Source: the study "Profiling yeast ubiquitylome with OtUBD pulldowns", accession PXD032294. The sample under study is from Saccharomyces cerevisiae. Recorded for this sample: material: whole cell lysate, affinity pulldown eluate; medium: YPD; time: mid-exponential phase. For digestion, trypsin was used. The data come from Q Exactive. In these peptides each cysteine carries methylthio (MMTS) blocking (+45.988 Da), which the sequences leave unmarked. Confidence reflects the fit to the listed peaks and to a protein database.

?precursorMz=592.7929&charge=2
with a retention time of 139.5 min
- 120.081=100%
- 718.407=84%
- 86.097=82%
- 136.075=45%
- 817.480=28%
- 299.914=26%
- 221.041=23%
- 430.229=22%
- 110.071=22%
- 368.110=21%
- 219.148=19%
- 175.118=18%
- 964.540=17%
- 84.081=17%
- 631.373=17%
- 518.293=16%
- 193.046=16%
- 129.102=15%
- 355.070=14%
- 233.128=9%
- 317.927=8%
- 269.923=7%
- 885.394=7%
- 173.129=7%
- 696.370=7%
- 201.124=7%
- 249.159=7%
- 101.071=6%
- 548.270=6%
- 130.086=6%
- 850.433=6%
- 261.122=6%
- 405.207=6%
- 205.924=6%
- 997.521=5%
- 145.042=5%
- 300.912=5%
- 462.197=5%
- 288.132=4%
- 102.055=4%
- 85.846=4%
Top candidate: ACFVSLITER, 99%
Formula: C51H85N13O15S2
Calculated monoisotopic mass: 1183.5730 Da
Error: -1.4 ppm
Matched intensity: 61%
Cleavages seen: 7 of 9
Protein: Mannosyltransferase KTR6 (KTR6, P54070)
Location: 119-128
Organism: Saccharomyces cerevisiae
Observed mass: 1183.571 Da
Residues whose order the peaks leave open: A1-C2, T8-E9
Fragment ions:
F immonium 120.081
y6 718.407
L/I immonium 86.097
y7 817.480
b2 221.041
b3 368.110
y1 175.118
y8 964.540
y5 631.373
y4 518.293
a2 193.046
int SL-28 173.129
int SL 201.124
y9-18(2+) 548.270
y3 405.207
E immonium 102.055